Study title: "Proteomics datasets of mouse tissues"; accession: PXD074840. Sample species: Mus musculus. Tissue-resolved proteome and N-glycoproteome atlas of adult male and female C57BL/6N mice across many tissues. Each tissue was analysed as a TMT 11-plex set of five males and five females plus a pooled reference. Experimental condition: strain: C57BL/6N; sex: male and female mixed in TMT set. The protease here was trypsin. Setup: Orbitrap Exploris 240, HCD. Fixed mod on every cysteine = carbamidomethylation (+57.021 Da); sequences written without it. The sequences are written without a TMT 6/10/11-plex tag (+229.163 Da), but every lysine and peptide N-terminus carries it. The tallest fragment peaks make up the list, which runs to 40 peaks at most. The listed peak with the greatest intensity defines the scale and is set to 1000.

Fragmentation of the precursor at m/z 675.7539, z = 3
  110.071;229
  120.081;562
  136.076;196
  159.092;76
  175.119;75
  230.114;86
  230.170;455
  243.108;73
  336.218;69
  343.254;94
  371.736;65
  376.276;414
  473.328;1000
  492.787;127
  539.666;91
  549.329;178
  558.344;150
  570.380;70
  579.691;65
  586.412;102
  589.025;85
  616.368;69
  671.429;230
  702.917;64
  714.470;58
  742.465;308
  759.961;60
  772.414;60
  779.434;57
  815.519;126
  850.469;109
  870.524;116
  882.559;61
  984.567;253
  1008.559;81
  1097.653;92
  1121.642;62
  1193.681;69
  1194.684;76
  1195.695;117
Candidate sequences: {"TLNLAQNLLTQLPK": "firm, 99%"}
Mods: only the fixed ones
Chemical formula: C86[13C]8H163N21[15N]2O25
Theoretical neutral mass: 2024.2400 Da
Error: -0.0 ppm
Matched intensity: 55%
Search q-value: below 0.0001
Protein: Carboxypeptidase N subunit 2 (Cpn2, Q9DBB9)
Organism: Mus musculus
Order not shown by the fragments: T1-N3
Peaks accounted for:
y2: 473.33
tag ion: 230.17
y1: 376.28
b5: 742.47
b7: 984.57
b4: 671.43
b3: 558.34
y5: 815.52
b6: 870.52
y3: 586.41
b8: 1097.65
internal TQ: 230.11
internal QN: 243.11
y4: 714.47